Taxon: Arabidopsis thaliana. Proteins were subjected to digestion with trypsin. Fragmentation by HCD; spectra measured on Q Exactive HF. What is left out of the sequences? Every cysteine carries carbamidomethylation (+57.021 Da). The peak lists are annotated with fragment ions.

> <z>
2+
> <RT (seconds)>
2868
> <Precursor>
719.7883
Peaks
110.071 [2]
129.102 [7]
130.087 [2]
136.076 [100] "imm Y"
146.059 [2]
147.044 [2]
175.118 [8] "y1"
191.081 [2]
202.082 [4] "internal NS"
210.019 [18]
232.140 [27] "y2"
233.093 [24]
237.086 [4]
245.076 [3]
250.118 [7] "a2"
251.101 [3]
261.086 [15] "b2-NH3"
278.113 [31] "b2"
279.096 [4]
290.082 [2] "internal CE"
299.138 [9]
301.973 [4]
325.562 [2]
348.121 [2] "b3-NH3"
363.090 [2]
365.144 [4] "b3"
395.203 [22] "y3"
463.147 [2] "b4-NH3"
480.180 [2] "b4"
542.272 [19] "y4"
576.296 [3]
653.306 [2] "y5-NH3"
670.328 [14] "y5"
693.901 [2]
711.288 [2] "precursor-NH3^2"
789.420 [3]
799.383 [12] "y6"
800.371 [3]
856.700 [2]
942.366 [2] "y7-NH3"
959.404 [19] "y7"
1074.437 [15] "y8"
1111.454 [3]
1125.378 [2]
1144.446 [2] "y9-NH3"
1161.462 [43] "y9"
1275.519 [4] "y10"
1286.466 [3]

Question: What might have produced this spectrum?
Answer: {"YNSDCEQFYGR": "99%"}

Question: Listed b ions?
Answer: b2, b3 and b4.

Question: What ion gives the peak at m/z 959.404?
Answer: The m/z 959.404 peak is y7, meaning the last 7 residues (CEQFYGR), charge 1+.

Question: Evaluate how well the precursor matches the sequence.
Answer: Expected m/z 719.7882; deviation +0.1 ppm.

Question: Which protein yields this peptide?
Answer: Glycine-rich domain-containing protein 1 (GRDP1, Q9ZQ47), residues 98 to 108 (not unique: other genes encoding it, 4).